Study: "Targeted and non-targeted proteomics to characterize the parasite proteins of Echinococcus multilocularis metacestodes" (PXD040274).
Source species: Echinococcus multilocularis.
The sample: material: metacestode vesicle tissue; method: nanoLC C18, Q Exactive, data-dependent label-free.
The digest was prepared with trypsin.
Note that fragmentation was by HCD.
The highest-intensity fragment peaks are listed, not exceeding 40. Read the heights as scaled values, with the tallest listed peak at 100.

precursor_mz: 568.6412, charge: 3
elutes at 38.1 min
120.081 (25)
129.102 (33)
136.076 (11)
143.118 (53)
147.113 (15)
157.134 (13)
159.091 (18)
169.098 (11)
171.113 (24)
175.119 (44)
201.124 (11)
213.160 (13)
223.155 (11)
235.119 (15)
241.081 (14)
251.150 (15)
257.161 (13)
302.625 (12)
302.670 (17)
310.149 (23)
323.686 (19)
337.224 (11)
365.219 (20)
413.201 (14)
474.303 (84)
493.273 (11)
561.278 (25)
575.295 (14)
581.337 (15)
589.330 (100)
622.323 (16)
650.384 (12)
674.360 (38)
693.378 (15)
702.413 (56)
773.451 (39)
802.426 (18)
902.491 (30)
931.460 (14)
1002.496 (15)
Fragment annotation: 175.119 -> y1 +R, 474.303 -> y4 +SLV, 589.330 -> y5 +D, 702.413 -> y6 +I, 773.451 -> y7 +A, 902.491 -> y8 +E, 310.149 -> b3 +ATH, 561.278 -> b6 +PPG, 674.360 -> b7 +L, 802.426 -> b8 +Q, 931.460 -> b9 +E, 1002.496 -> b10 +A, 257.161 -> y2-NH3, 143.118 -> internal GL-CO, 171.113 -> internal GL, 201.124 -> internal SL, 213.160 -> internal LV, 235.119 -> internal HP, 365.219 -> internal PPGL, 493.273 -> internal PPGLQ
Best candidate: ATHPPGLQEAIDSLVR, 0.99
Mods: none
Calculated monoisotopic mass: 1702.9002 Da
Precursor mass error: +0.9 ppm
Explained intensity: 67%
Backbone bonds with an ion: 9 of 15
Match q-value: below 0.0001
Source protein: Phosphoacetylglucosamine mutase (A0A068Y8R5)
Residues: 520-535
Taxon: Echinococcus multilocularis
Neutral mass: 1702.902 Da